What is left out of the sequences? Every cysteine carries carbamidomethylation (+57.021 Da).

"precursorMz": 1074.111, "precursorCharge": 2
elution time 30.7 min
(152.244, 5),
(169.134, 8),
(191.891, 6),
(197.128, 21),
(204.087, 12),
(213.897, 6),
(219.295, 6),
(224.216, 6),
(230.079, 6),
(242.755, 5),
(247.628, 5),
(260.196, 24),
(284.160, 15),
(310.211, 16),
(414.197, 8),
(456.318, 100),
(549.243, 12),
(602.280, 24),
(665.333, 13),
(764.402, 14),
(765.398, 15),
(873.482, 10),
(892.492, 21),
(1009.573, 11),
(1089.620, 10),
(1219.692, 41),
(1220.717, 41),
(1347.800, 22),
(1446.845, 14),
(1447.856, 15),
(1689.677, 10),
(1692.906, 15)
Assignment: STLANDVVKPIYGSFVPVLK (0.90)
Calculated mass: 2146.2038 Da | Cleavages seen: 7 of 19 | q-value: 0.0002
Fragment ions: int(VP-CO) = 169.13, int(VP) = 197.13, int(ND) = 230.08, y2 = 260.20, b3-H2O = 284.16, int(PVL) = 310.21, int(LAND) = 414.20, y4 = 456.32, b6 = 602.28, int(PIYGSF) = 665.33, y9 = 1009.57, y11 = 1219.69, y12 = 1347.80, y13 = 1446.85, y13 iso1 = 1447.86

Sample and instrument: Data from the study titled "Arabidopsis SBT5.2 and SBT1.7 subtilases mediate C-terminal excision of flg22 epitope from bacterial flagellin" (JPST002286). Sample conditions: organism: Arabidopsis thaliana; strain: Columbia; material: native 2D gel piece of submerged culture medium; genotype: wild type; medium: B5 liquid medium with 1% sucrose; extract: in-gel Lys-C/trypsin digest. Proteolysis: trypsin. Instrument: Q Exactive, HCD.